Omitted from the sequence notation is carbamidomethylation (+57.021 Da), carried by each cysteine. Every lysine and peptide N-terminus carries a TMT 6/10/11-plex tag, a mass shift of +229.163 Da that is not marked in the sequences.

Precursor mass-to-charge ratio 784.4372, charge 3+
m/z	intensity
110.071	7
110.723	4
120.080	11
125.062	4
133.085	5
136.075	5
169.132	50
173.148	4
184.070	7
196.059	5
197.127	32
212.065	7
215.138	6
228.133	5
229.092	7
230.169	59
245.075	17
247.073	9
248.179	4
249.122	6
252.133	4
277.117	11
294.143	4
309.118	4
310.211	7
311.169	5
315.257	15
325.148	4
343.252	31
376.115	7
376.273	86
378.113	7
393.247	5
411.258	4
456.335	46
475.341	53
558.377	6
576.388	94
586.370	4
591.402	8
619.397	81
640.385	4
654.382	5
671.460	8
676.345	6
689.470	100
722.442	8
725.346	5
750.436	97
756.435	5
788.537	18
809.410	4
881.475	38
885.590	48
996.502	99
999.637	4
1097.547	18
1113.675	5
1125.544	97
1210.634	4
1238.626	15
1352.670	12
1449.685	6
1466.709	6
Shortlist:
1. ILYMMDEINNPVLTVK (confidence 0.99)
Modifications: only the fixed ones
Calculated monoisotopic mass: 2350.3046 Da
Error: -6.3 ppm
Explained intensity: 90%
Cleavages seen: 15 of 15
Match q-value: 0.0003
Neutral mass: 2350.290 Da
Stretches of unproven order: none
Labelled peaks: immonium Y at 136.08 | internal PV-CO at 169.13 | internal PV at 197.13 | internal LT at 215.14 | internal IN at 228.13 | internal NN at 229.09 | whole tag at 230.17 | internal DE at 245.08 | internal MD at 247.07 | internal PVL at 310.21 | internal NPV at 311.17 | a1 at 315.26 | b1 at 343.25 | internal MDE at 376.12 | y1 at 376.27 | internal MMD at 378.11 | internal PVLT at 411.26 | b2 at 456.34 | y2 at 475.34 | y3-H2O at 558.38 | y3 at 576.39 | a3 at 591.40 | b3 at 619.40 | y4-H2O at 671.46 | y4 at 689.47 | a4 at 722.44 | b4 at 750.44 | y5 at 788.54 | b5 at 881.48 | y6 at 885.59 | b6 at 996.50 | y7 at 999.64 | a7 at 1097.55 | y8 at 1113.68 | b7 at 1125.54 | a8 at 1210.63 | b8 at 1238.63 | b9 at 1352.67 | b10-NH3 at 1449.69 | b10 at 1466.71

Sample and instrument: The digestion used trypsin. Dissociation method: HCD.